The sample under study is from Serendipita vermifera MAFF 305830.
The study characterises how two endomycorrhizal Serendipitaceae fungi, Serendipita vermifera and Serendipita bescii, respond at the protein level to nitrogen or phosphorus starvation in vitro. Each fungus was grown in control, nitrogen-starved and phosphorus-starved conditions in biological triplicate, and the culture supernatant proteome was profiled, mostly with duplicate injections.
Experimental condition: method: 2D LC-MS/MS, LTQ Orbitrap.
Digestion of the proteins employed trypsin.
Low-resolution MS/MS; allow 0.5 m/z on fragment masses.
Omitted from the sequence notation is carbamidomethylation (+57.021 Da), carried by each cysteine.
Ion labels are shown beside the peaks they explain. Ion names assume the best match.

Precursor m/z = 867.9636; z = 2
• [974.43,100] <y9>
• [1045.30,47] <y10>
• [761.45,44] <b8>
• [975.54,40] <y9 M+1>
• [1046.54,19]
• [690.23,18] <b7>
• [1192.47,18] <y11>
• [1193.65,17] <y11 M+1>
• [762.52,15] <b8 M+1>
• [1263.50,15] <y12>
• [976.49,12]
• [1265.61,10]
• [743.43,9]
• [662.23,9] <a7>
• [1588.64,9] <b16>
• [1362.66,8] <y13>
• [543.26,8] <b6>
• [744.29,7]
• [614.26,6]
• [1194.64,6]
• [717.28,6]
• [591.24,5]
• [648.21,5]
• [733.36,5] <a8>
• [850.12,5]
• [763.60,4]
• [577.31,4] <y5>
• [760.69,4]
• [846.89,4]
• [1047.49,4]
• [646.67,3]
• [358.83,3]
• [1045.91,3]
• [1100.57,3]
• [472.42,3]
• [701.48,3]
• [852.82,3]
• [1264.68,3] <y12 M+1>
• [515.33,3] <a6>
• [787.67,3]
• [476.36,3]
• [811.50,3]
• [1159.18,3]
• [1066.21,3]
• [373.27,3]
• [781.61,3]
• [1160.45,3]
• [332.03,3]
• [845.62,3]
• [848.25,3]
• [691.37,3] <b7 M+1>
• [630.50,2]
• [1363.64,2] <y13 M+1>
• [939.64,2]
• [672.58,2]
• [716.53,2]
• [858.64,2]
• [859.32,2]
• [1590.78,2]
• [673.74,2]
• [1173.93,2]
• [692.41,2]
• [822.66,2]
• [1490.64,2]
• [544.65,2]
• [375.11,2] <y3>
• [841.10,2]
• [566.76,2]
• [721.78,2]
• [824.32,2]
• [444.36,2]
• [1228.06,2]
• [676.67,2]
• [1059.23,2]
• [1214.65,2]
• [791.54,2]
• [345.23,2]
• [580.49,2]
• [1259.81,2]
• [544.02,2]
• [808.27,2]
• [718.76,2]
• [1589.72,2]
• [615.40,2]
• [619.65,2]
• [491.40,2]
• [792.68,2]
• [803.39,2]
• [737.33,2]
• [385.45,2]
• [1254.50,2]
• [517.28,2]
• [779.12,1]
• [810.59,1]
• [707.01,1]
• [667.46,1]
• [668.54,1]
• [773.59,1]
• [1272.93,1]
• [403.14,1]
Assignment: AGMIVAFAPSNVTTEVK - firm
Molecular formula: C77H127N19O24S
Calculated monoisotopic mass: 1733.9022 Da
Bonds covered: 8 of 16
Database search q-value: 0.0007
From protein: Elongation factor 1-alpha (M408DRAFT_325599, A0A0C2XZ00)
Protein positions: 272-288
Taxon: Serendipita vermifera